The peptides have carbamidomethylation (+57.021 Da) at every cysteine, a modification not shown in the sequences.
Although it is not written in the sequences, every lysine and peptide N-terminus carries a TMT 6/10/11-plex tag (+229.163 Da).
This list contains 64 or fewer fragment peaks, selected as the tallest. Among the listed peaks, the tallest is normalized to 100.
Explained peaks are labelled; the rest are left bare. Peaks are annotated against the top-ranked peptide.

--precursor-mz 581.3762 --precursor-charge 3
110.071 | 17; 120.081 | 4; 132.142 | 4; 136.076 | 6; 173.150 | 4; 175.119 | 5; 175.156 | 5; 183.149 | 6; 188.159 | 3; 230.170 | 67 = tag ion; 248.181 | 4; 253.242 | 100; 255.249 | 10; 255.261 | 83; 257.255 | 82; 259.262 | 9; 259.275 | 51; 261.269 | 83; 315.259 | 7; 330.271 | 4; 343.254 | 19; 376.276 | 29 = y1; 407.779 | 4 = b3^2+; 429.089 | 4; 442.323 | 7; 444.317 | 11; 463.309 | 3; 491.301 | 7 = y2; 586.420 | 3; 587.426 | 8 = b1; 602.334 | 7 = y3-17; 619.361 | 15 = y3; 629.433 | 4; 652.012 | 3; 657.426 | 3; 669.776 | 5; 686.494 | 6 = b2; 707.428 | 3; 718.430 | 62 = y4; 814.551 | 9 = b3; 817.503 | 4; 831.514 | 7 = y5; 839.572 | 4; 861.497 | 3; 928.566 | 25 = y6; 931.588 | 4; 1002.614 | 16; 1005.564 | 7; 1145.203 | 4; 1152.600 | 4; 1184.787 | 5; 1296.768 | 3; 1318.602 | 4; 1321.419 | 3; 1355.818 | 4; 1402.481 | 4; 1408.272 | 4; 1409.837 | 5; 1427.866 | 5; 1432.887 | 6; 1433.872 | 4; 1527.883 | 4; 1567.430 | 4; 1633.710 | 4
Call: KVQPIVQDK (99%)
Modifications: only the fixed ones | Share of listed intensity explained: 27% | Bonds covered: 8 of 8 | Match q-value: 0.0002 | Order taken from the database: none

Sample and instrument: Species of origin: Mytilus galloprovincialis. Sample conditions: run type: fraction series; material: gills; mixed conditions: control, solvent control (acetone) and TDCPP 10 µg/L at 7 and 28 days; extract: high pH reversed-phase peptide fraction; fraction: fraction 7. For digestion, trypsin was used. Acquired on LTQ Orbitrap Elite.